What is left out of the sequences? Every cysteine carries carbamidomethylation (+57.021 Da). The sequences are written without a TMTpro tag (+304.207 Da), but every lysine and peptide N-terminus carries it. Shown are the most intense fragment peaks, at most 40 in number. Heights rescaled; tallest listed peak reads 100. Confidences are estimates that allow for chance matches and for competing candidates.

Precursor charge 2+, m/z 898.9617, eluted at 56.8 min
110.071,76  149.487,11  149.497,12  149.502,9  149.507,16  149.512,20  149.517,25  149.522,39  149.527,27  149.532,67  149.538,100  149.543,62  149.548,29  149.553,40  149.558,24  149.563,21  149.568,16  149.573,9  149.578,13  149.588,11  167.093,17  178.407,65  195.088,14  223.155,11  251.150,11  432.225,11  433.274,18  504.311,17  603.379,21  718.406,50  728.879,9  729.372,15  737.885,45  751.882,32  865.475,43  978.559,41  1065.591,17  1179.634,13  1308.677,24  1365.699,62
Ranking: {"QAVDFLSNEGHIY": "99%"}
Chemical formula: C75[13C]7H122N18[15N]2O25
Explained intensity: 37%
Backbone bonds with an ion: 11 of 12
From protein: Replication protein A 32 kDa subunit (RPA2, P15927)
Species: Homo sapiens
Precursor neutral mass: 1795.909 Da
Termini: one end was not made by the enzyme
Residues the ladder does not order: I12-Y13
Ion assignments: 432.225 is y3, 433.274 is b1, 504.311 is b2, 603.379 is b3, 718.406 is b4, 865.475 is b5, 978.559 is b6, 1065.591 is b7, 1179.634 is b8, 1308.677 is b9, 1365.699 is b10, 751.882 is b11++, 110.071 is imm(H)

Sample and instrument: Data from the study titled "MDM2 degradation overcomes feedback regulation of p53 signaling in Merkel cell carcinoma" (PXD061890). The biological source of the sample is Homo sapiens. The digesting enzyme was trypsin. Mass spectrometer: Orbitrap Fusion Lumos. Fragmentation method: HCD.